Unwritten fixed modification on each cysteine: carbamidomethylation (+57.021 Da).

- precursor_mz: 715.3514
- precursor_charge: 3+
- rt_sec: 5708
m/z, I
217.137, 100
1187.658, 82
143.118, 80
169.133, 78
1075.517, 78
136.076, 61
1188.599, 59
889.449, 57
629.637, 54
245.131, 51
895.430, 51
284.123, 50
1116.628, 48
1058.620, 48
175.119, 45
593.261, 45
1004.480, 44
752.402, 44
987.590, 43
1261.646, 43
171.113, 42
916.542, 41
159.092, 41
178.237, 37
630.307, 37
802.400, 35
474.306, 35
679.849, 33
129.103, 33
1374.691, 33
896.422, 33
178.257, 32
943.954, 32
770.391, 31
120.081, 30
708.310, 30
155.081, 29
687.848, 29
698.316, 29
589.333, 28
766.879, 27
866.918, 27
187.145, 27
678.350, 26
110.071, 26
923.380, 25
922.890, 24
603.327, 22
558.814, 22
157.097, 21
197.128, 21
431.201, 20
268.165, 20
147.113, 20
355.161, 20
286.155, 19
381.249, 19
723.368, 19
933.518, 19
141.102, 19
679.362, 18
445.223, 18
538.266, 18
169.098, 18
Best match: GLSPGEASAWLADHYDIVSR
Estimated probability: 0.99
PTMs: none
Molecular formula: C95H142N26O31
Error: -0.5 ppm
Intensity explained: 45%
Bond coverage: 16 of 19
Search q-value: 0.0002
From protein: cysteine desulfurase (Moth_1403, Q2RIM3)
Protein positions: 313-332
Observed mass: 2143.032 Da
Order taken from the database: G1-L2, I17-S19
Peak annotations: immonium H (110.071) | immonium Y (136.076) | a2+ (143.118) | immonium W (159.092) | b2+ (171.113) | y1+ (175.119) | internal PGE (284.123) | internal PGEA (355.161) | y7++ (445.223) | y4+ (474.306) | y9++ (538.266) | y5+ (589.333) | y17+++ (629.637) | y11++ (687.848) | y12++ (723.368) | y6+ (752.402) | y13++ (766.879) | y14++ (802.400) | y15++ (866.918) | y7+ (889.449) | y16++ (895.430) | y17++ (943.954) | y8+ (1004.480) | y9+ (1075.517) | y10+ (1188.599) | y11+ (1374.691)

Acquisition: organism=Moorella thermoacetica ATCC 39073. Recorded for this sample: strain: ATCC 39073. Proteolysis was carried out with trypsin. Acquired on Orbitrap Fusion Lumos with HCD.